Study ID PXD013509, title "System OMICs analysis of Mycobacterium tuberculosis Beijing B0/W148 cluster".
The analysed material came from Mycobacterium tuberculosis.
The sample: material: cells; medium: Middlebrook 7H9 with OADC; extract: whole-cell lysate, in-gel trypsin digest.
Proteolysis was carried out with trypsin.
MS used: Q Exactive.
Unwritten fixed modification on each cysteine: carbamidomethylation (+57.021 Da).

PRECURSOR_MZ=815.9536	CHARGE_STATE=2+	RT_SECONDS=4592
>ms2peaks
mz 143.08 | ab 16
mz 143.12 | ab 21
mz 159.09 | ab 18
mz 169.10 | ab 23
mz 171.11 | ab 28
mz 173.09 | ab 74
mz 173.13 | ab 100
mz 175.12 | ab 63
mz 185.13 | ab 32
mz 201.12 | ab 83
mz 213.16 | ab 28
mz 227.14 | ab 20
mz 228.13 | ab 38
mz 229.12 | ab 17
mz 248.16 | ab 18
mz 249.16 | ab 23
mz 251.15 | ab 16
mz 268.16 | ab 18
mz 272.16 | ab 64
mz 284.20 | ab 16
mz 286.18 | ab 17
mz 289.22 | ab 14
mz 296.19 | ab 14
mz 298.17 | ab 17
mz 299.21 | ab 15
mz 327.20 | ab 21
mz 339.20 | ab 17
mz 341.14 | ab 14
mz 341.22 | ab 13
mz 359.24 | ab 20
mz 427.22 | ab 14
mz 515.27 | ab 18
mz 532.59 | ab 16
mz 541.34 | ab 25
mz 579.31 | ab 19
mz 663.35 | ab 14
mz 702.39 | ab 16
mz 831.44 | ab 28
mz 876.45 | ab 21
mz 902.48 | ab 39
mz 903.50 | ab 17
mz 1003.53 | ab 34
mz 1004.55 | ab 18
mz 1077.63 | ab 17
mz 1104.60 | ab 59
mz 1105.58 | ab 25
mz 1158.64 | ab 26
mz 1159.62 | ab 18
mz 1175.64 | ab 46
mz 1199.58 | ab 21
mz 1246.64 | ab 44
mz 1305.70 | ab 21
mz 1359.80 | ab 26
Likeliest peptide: TAVLAATTAELTEALR (0.99)
Modifications: none
Chemical formula: C70H123N19O25
Theoretical neutral mass: 1629.8938 Da
Explained intensity: 32%
Protein: Mycocerosic acid synthase-like polyketide synthase (pks5, O53901)
Position in protein: 510-525
Organism: Mycobacterium tuberculosis
Neutral mass: 1629.893 Da
Fragment assignments: 173.09 b2 | 175.12 y1 | 272.16 b3 | 359.24 y3 | 579.31 y11-H2O++ | 902.48 y8 | 1003.53 y9 | 1104.60 y10 | 1175.64 y11 | 1246.64 y12